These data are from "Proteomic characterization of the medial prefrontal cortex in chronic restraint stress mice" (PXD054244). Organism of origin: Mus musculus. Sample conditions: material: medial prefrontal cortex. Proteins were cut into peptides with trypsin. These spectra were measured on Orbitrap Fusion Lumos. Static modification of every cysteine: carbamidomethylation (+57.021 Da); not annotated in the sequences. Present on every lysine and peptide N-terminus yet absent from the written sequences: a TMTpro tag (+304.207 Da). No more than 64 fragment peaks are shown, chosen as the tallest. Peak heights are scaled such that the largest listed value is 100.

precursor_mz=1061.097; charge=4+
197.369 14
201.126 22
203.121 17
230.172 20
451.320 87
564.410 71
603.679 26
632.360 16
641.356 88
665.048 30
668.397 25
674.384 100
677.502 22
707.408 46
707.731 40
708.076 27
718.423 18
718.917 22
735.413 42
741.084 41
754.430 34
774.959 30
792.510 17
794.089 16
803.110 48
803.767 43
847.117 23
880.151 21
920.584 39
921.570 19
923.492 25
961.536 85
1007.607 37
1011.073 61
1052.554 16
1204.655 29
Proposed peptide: SKFPEHTIMAGNVVTGEMVEELILSGADIIK - probable, 90%
Calculated mass: 4240.3309 Da | Explained intensity: 62% | Backbone bonds with an ion: 13 of 30 | Protein's organism: Mus musculus | Order not fixed by the main ion series: S1-T7, M9-N12, G16-E17, M18-L24, G26-A27
Explained peaks:
197.369 14 n/a
201.126 22 internal-VT
203.121 17 n/a
230.172 20 n/a
451.320 87 y1
564.410 71 y2
603.679 26 n/a
632.360 16 n/a
641.356 88 b12³⁺
665.048 30 n/a
668.397 25 n/a
674.384 100 b13³⁺
677.502 22 y3
707.408 46 b14³⁺
707.731 40 n/a
708.076 27 n/a
718.423 18 b7²⁺
718.917 22 n/a
735.413 42 n/a
741.084 41 b15³⁺
754.430 34 n/a
774.959 30 b8²⁺
792.510 17 y4
794.089 16 n/a
803.110 48 b17³⁺
803.767 43 n/a
847.117 23 n/a
880.151 21 n/a
920.584 39 y6
921.570 19 n/a
923.492 25 n/a
961.536 85 b12²⁺
1007.607 37 y7
1011.073 61 b13²⁺
1052.554 16 n/a
1204.655 29 n/a